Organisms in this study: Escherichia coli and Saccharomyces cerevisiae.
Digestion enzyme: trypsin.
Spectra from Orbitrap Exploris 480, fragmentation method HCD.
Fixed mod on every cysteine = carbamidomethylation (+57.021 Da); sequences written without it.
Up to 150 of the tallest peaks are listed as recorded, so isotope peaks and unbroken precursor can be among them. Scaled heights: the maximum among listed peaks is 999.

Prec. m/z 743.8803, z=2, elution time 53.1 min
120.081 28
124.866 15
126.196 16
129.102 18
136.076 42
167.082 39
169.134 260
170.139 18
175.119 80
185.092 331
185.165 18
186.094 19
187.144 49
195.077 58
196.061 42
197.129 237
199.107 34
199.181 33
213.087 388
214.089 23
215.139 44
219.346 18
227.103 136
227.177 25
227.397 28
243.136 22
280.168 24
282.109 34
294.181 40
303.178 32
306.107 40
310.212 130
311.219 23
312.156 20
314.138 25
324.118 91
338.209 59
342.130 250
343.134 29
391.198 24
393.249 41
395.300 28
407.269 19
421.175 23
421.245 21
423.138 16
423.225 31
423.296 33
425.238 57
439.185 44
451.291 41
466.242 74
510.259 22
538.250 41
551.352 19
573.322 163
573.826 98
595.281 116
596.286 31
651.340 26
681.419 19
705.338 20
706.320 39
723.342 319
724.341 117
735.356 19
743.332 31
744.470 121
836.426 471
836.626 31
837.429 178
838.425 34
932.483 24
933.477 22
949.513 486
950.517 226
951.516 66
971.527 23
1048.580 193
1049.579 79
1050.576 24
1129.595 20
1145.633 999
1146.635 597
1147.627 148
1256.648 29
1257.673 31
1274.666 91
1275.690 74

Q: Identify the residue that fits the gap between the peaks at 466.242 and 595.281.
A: Gap: 129.039 | Match: glutamate (E) | Residue mass: 129.043

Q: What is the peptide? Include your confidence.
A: DPEPVLLQEYQR - near certain

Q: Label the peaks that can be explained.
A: Y immonium 136.076, int. PV-CO 169.134, int. PV-CO isotope 170.139, y1+ 175.119, a2+ 185.092, a2+ isotope 186.094, b2-H2O+ 195.077, int. PV 197.129, int. PE-CO 199.107, int. LL-CO 199.181, b2+ 213.087, b2+ isotope 214.089, int. PE 227.103, int. LL 227.177, y2+ 303.178, int. PVL 310.212, int. PVL isotope 311.219, a3+ 314.138, b3-H2O+ 324.118, b3+ 342.130, b3+ isotope 343.134, b4-H2O+ 421.175, int. PEPV 423.225, int. PVLL 423.296, b4+ 439.185, y3+ 466.242, a5+ 510.259, b5+ 538.250, int. PVLLQ 551.352, y9++ 573.322, y9++ isotope 573.826, y4+ 595.281, y4+ isotope 596.286, b6+ 651.340, y5-H2O+ 705.338, y5-NH3+ 706.320, y5+ 723.342, y5+ isotope 724.341, y6+ 836.426, y6+ isotope 837.429, y6+ 2nd isotope 838.425, y7-NH3+ 932.483, y7+ 949.513, y7+ isotope 950.517, y7+ 2nd isotope 951.516, y8+ 1048.580, y8+ isotope 1049.579, y8+ 2nd isotope 1050.576, y9+ 1145.633, y9+ isotope 1146.635, y10+ 1274.666

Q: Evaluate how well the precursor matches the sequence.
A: Calc. m/z 743.8805, error -0.2 ppm.

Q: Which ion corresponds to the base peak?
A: The signal at m/z 1145.633 is annotated y9+: the last 9 residues (PVLLQEYQR), charge 1+.

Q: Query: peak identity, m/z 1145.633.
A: The peak at m/z 1145.633 comes from y9+, that is, the last 9 residues (PVLLQEYQR), charge 1+.

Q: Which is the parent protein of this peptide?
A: Phosphoenolpyruvate-dependent phosphotransferase system (ptsP, P37177, Escherichia coli), residues 396 to 407.